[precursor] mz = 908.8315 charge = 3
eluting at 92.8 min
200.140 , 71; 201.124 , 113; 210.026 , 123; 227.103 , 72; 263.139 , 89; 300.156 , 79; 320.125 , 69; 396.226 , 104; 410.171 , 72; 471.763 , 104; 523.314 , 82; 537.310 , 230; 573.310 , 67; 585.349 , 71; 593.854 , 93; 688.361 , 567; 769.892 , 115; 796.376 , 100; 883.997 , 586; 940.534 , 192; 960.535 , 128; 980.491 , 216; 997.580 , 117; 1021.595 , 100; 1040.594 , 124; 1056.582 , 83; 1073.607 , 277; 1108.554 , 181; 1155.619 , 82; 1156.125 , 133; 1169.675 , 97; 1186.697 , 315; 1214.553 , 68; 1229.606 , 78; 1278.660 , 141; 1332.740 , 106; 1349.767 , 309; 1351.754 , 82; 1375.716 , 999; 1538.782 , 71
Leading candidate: QVQHPLLSGLLYPGLQALDEEYLK
Match probability: 0.90
Other candidates: nothing close
Theoretical neutral mass: 2723.4534 Da | Mass error: +7.1 ppm | Bond coverage: 8 of 23 | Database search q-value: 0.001 | Precursor neutral mass: 2723.473 Da | Residues the ladder does not order: Q1-G9, G14-L15, A17-L18, D19-K24
Assignments:
200.140 , 71 <a2+>; 201.124 , 113 <LS internal>; 210.026 , 123 <?>; 227.103 , 72 <?>; 263.139 , 89 <?>; 300.156 , 79 <ALD internal>; 320.125 , 69 <?>; 396.226 , 104 <PGLQ internal>; 410.171 , 72 <?>; 471.763 , 104 <b9-H2O++>; 523.314 , 82 <?>; 537.310 , 230 <b10++>; 573.310 , 67 <?>; 585.349 , 71 <?>; 593.854 , 93 <b11++>; 688.361 , 567 <y12++>; 769.892 , 115 <y13++>; 796.376 , 100 <y6+>; 883.997 , 586 <?>; 940.534 , 192 <?>; 960.535 , 128 <b9+>; 980.491 , 216 <y8+>; 997.580 , 117 <?>; 1021.595 , 100 <?>; 1040.594 , 124 <?>; 1056.582 , 83 <b10-NH3+>; 1073.607 , 277 <b10+>; 1108.554 , 181 <y9+>; 1155.619 , 82 <?>; 1156.125 , 133 <?>; 1169.675 , 97 <b11-NH3+>; 1186.697 , 315 <b11+>; 1214.553 , 68 <?>; 1229.606 , 78 <?>; 1278.660 , 141 <y11+>; 1332.740 , 106 <b12-NH3+>; 1349.767 , 309 <b12+>; 1351.754 , 82 <?>; 1375.716 , 999 <y12+>; 1538.782 , 71 <y13+>

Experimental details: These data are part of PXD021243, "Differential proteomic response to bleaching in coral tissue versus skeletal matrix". Experimental condition: organism: Montipora capitata; material: skeletal matrix; treatment: non-bleached. Cleaved with trypsin. Tandem mass spectra were obtained on Q Exactive by means of HCD fragmentation.